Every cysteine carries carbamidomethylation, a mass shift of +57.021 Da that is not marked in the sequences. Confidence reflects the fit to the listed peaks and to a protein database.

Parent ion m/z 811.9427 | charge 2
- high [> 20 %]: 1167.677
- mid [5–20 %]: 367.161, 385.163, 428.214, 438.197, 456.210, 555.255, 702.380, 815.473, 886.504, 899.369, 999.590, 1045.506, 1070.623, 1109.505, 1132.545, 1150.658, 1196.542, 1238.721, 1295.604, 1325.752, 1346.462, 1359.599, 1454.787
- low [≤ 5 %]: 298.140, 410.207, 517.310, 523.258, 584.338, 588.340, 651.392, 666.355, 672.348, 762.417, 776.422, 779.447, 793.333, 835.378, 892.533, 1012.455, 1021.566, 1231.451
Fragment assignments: y5 588.340, y6 +N 702.380, y7 +L 815.473, y8 +A 886.504, y9 +L 999.590, y10 +A 1070.623, y11 +P 1167.677, y11^2 584.338, y12 +A 1238.721, y13 +S 1325.752, y14 +E 1454.787, y15^2 +P 776.422, b3 +APE 298.140, b5 +SA 456.210, y11-17 1150.658, b4-18 367.161, b5-18 438.197, a5 428.214
Sequence: APESAPALALNAQIEK, confident
Molecular formula: C71H119N19O24 | Monoisotopic mass: 1621.8675 Da | Matched intensity: 63% | Bonds covered: 11 of 15 | Measured neutral mass: 1621.871 Da

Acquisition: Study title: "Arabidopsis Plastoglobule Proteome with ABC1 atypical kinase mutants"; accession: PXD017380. The biological material was derived from Arabidopsis thaliana. Proteins were subjected to digestion with trypsin. Acquisition instrument: Q Exactive.